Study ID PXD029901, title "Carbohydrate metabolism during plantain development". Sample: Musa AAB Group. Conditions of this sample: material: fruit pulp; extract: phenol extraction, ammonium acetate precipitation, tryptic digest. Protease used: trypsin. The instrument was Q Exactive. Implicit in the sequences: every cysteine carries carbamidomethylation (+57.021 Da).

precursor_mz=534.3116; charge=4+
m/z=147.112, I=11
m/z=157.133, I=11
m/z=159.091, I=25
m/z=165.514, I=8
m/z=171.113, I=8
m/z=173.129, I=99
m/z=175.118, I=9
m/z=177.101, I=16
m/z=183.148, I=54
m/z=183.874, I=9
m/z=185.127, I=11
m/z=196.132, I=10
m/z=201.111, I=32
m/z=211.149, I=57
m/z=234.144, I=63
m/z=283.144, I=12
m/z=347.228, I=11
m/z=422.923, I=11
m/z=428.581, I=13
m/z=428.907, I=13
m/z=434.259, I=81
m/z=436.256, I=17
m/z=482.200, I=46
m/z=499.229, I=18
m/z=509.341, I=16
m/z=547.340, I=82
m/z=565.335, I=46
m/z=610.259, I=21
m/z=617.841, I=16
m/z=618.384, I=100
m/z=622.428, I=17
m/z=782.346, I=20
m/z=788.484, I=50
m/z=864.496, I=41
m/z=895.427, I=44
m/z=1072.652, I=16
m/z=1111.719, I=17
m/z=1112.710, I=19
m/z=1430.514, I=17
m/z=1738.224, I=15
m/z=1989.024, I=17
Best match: HGTDAQTALKPLIGLALSISK
Confidence: 99%
Monoisotopic mass: 2133.2158 Da
Error: +0.7 ppm
Intensity explained: 48%
Backbone bonds with an ion: 12 of 20
Precursor neutral mass: 2133.217 Da
Order not shown by the fragments: H1-A5, T7-A8, P11-I13, G14-L15
Peak labels: 618.384: y6; 547.340: y5; 434.259: y4; 234.144: y2; 788.484: y8; 482.200: b5; 895.427: b9; 610.259: b6; 782.346: b8; 1111.719: y11; 347.228: y3; 185.127: int(AL); 157.133: int(AL-CO); 147.112: y1; 171.113: int(IG)